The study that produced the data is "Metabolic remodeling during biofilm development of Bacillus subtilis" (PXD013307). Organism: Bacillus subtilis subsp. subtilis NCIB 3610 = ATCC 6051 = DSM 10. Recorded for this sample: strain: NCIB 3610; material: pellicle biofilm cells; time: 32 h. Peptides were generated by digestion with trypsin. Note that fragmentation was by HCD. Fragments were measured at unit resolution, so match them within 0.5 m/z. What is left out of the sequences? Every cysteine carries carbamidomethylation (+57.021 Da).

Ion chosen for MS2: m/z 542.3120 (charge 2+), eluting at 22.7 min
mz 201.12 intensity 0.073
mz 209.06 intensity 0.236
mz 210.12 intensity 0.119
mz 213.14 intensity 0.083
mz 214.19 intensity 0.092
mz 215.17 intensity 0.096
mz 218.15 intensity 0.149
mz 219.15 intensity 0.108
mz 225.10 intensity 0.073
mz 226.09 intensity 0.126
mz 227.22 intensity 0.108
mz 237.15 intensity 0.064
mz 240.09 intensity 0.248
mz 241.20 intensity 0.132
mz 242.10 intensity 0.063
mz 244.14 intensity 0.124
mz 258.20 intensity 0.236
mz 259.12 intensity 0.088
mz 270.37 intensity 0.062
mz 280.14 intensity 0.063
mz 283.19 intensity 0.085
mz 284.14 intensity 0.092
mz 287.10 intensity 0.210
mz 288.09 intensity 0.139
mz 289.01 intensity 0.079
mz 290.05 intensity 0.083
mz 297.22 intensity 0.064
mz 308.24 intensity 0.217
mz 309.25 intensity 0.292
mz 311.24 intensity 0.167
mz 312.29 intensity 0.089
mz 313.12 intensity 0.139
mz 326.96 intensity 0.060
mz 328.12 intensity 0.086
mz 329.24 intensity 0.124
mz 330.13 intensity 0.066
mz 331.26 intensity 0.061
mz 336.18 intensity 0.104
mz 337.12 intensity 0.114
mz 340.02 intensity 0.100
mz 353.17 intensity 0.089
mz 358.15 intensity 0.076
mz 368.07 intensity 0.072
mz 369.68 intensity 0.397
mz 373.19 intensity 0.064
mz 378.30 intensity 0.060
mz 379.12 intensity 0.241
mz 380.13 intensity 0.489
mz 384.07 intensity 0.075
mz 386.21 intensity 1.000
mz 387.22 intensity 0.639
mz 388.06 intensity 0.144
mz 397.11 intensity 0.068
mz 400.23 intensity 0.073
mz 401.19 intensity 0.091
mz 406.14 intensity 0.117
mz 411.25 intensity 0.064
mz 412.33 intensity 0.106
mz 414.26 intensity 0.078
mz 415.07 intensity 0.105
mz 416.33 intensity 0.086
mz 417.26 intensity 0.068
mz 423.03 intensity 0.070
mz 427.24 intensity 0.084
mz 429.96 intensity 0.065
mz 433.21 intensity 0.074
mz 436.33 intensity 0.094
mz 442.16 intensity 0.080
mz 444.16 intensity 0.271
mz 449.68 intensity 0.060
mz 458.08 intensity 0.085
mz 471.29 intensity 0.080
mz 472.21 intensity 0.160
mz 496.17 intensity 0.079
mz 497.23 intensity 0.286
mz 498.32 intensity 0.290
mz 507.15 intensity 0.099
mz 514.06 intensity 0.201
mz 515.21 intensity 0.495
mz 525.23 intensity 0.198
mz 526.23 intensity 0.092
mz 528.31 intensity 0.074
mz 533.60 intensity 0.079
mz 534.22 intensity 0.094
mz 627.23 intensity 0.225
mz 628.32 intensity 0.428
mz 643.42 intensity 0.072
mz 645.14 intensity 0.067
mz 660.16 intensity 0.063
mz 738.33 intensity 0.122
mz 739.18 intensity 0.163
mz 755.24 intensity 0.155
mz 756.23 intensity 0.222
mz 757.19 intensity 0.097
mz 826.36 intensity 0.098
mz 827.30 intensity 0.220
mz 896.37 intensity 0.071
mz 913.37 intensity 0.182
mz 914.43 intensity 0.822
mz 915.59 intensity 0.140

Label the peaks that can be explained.
218.15: y2, 240.09: b3-H2O, 329.24: b4, 368.07: y4-H2O, 378.30: y7++, 386.21: y4, 496.17: y5-H2O, 514.06: y5, 627.23: y6, 755.24: y7, 826.36: y8, 896.37: y9-NH3, 913.37: y9

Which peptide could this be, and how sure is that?
AVSAQLQPAAK
Certainty: 0.99
Lower-ranked matches: n/a

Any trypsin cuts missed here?
No, none.

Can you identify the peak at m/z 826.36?
m/z 826.36 is assigned as y8, that is, the last 8 residues (AQLQPAAK), charge 1+.